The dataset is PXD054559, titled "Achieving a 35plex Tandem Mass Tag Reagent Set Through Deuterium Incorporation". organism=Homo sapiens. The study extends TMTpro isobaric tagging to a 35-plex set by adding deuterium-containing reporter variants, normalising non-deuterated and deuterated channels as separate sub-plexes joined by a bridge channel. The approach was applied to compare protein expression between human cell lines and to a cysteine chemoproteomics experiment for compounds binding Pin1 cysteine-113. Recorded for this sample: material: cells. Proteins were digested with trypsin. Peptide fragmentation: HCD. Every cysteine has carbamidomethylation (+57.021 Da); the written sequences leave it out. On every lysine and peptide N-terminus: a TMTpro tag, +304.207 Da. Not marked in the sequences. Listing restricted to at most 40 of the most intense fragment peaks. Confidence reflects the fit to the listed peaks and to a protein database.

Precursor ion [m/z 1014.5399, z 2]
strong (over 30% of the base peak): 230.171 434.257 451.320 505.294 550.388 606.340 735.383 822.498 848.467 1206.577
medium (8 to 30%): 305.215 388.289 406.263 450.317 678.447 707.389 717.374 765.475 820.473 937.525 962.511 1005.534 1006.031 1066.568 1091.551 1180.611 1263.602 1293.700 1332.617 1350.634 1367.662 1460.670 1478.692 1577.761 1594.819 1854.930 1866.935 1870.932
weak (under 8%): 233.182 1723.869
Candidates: {"EATELNEDGSQVK": "99%"}
Chemical formula: C73[13C]14H144N18[15N]4O32
Precursor mass error: -0.8 ppm
Bond coverage: 12 of 12
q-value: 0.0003
Protein: RCC1 domain-containing protein 1 (RCCD1, A6NED2)
Species: Homo sapiens
Observed mass: 2027.065 Da
Assignments: 305.215 [cleaved tag]; 406.263 [a1]; 434.257 [b1]; 451.320 [y1]; 505.294 [b2]; 550.388 [y2]; 606.340 [b3]; 678.447 [y3]; 707.389 [a4]; 717.374 [b4-18]; 735.383 [b4]; 765.475 [y4]; 820.473 [a5]; 822.498 [y5]; 848.467 [b5]; 937.525 [y6]; 962.511 [b6]; 1005.534 [precursor-18(2+)]; 1006.031 [precursor-17(2+)]; 1066.568 [y7]; 1091.551 [b7]; 1180.611 [y8]; 1206.577 [b8]; 1263.602 [b9]; 1293.700 [y9]; 1332.617 [b10-18]; 1350.634 [b10]; 1460.670 [b11-18]; 1478.692 [b11]; 1577.761 [b12]; 1594.819 [y12]